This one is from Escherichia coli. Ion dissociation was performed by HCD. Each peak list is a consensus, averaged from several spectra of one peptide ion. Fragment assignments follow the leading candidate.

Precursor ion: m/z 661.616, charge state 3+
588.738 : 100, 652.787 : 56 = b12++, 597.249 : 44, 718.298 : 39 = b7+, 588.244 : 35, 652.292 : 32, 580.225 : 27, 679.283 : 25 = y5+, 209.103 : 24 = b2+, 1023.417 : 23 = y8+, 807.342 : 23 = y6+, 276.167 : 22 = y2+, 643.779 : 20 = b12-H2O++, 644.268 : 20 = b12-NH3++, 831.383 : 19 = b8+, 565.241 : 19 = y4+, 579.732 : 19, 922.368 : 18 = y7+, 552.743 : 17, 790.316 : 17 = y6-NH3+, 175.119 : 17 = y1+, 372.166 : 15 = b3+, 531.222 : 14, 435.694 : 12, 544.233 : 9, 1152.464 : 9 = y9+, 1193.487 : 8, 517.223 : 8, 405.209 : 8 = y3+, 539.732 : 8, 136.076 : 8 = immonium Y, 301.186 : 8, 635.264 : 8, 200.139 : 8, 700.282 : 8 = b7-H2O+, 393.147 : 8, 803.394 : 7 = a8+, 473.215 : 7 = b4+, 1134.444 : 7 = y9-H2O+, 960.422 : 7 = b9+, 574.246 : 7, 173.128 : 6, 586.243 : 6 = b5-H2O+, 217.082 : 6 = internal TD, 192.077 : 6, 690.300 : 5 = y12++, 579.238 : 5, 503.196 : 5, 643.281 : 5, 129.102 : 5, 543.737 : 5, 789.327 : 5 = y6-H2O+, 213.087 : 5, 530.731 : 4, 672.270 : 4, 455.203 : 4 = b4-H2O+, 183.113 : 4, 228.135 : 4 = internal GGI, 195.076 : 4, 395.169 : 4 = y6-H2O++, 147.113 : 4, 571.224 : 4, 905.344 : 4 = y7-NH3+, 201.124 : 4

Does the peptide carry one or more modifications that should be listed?
The answer is yes: carbamidomethylation on C14.

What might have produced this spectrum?
1. AHYTMGGIETDQNC[+57.0215]ETR 99%

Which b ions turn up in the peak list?
b2, b3, b4, b7, b8, b9 and b12.